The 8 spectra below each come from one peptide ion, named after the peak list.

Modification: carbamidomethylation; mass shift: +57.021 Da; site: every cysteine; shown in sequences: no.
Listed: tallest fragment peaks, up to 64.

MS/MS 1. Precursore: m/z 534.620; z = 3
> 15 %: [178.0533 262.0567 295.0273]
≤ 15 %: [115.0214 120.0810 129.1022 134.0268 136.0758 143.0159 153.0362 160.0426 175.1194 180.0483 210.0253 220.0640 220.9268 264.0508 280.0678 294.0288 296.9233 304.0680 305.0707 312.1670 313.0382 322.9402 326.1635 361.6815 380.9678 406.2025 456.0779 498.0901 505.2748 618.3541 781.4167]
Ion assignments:
175.1194	y1+
406.2025	y4+
505.2748	y5+
618.3541	y6+
781.4167	y7+
326.1635	b5++
361.6815	b6++
136.0758	imm Y
Sequence: LRDEHAVYLVSSGR (confidence 90%)

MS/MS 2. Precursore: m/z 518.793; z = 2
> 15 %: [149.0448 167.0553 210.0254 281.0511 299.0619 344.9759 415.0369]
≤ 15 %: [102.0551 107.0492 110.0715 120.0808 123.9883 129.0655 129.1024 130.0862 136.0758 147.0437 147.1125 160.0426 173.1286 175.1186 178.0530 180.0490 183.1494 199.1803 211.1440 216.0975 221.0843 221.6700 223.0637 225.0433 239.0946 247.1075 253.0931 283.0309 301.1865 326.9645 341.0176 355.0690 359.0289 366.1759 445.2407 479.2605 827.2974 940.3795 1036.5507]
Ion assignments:
147.1125	y1+
301.1865	y3+
445.2407	y5+
253.0931	b2+
366.1759	b3+
479.2605	b4+
129.1024	y1-H2O+
130.0862	y1-NH3+
110.0715	imm H
Sequence: HDLLISGPGK (confidence 90%)

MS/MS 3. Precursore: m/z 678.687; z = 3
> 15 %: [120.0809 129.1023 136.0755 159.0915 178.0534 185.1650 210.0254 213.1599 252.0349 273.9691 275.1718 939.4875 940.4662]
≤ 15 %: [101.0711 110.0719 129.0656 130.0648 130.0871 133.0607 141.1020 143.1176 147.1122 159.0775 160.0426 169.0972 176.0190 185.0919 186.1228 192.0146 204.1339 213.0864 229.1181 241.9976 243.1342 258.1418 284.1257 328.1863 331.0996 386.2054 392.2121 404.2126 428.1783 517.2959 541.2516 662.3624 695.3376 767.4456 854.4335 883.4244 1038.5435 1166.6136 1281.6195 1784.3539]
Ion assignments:
147.1122	y1+
204.1339	y2+
275.1718	y3+
404.2126	y4+
517.2959	y5+
767.4456	y7+
939.4875	y9+
1038.5435	y10+
1166.6136	y11+
213.1599	b2+
328.1863	b3+
129.1023	y1-H2O+
130.0871	y1-NH3+
186.1228	y2-H2O+
258.1418	y3-NH3+
386.2054	y4-H2O+
185.1650	a2+
284.1257	int(DPA)
101.0711	imm Q
110.0719	imm H
Sequence: VIDPASGLDQVGDLHIEAGK (confidence 99%)

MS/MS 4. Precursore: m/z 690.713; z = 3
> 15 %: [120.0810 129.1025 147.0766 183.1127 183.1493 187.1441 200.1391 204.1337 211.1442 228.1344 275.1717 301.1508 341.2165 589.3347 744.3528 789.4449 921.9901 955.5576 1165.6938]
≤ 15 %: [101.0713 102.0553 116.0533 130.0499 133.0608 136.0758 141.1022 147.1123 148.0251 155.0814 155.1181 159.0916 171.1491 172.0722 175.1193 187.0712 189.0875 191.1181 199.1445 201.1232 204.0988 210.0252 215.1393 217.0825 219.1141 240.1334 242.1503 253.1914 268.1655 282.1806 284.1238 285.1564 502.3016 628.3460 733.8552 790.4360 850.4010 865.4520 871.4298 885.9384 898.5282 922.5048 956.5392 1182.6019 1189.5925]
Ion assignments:
147.1123	y1+
204.1337	y2+
275.1717	y3+
502.3016	y6+
589.3347	y7+
789.4449	y9+
1189.5925	y13+
865.4520	y18++
921.9901	y19++
228.1344	b2+
341.2165	b3+
1182.6019	b11+
129.1025	y1-H2O+
200.1391	a2+
242.1503	int(GIA)
285.1564	int(LGN)
301.1508	int(KGD)
101.0713	imm Q
102.0553	imm E
Sequence: NLLGNLQKGDEVVTSGGIAGK (confidence 99%)

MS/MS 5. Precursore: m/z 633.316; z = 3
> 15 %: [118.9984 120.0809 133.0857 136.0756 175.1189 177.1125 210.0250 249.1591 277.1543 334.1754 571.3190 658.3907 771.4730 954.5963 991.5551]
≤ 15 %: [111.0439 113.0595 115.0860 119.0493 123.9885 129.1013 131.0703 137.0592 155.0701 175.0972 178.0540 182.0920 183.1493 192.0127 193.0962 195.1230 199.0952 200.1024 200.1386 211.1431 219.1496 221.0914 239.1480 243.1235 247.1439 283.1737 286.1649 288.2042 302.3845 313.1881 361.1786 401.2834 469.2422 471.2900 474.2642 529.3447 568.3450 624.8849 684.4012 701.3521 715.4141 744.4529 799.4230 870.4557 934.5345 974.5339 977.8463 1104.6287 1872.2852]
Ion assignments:
175.1189	y1+
361.1786	y3+
474.2642	y4+
571.3190	y5+
286.1649	y5++
684.4012	y6+
799.4230	y7+
870.4557	y8+
247.1439	b2+
277.1543	y5-H2O++
219.1496	a2+
120.0809	imm F
136.0756	imm Y
Sequence: FVEFYGDGLADLPLADR (confidence 99%)

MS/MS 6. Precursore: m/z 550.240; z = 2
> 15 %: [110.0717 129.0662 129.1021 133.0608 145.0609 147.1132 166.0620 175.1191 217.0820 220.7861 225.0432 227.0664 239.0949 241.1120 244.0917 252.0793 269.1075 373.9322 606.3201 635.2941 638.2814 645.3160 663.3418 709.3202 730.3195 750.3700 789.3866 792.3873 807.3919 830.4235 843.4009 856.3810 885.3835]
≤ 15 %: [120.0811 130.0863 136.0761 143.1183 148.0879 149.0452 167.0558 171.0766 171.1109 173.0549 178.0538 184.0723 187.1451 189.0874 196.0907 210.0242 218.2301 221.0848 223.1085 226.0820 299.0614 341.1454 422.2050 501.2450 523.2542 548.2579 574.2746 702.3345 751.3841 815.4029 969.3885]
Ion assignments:
147.1132	y1+
422.2050	y3+
523.2542	y4+
638.2814	y5+
709.3202	y6+
856.3810	y7+
244.0917	b2+
129.1021	y1-H2O+
130.0863	y1-NH3+
645.3160	y6-CH4SO+
792.3873	y7-CH4SO+
226.0820	b2-H2O+
227.0664	b2-NH3+
120.0811	imm F
Sequence: DQFADTM[Oxidation]QK (confidence 90%)

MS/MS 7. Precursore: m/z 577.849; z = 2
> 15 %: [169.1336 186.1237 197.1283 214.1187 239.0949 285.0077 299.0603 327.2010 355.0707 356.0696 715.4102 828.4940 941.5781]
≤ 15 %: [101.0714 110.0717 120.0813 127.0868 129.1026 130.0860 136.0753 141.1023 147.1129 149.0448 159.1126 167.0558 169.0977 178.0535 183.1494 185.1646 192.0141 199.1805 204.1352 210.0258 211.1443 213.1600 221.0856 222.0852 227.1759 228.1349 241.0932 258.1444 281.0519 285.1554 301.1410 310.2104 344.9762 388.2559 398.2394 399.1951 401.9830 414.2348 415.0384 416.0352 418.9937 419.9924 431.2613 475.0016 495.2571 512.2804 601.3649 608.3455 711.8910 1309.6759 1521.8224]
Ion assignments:
147.1129	y1+
204.1352	y2+
431.2613	y4+
601.3649	y6+
715.4102	y7+
828.4940	y8+
941.5781	y9+
214.1187	b2+
327.2010	b3+
129.1026	y1-H2O+
130.0860	y1-NH3+
414.2348	y4-NH3+
186.1237	a2+
285.1554	int(ING)
398.2394	int(IING)
Sequence: NVIINGINIGK (confidence 99%)

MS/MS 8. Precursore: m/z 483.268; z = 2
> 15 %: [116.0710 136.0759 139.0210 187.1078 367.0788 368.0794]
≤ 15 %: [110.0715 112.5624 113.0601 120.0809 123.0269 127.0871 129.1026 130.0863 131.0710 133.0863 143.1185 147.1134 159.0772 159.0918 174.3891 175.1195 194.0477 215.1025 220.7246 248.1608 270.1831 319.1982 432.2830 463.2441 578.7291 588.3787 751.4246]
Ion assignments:
147.1134	y1+
248.1608	y2+
319.1982	y3+
432.2830	y4+
588.3787	y6+
215.1025	b2+
129.1026	y1-H2O+
130.0863	y1-NH3+
187.1078	a2+
270.1831	int(GVL)
136.0759	imm Y
Sequence: DVYGVLATK (confidence 99%)

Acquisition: Proteolysis: trypsin. Instrument = Orbitrap Fusion. Processing: isotope clusters collapsed and converted to charge 1; other peaks left as measured.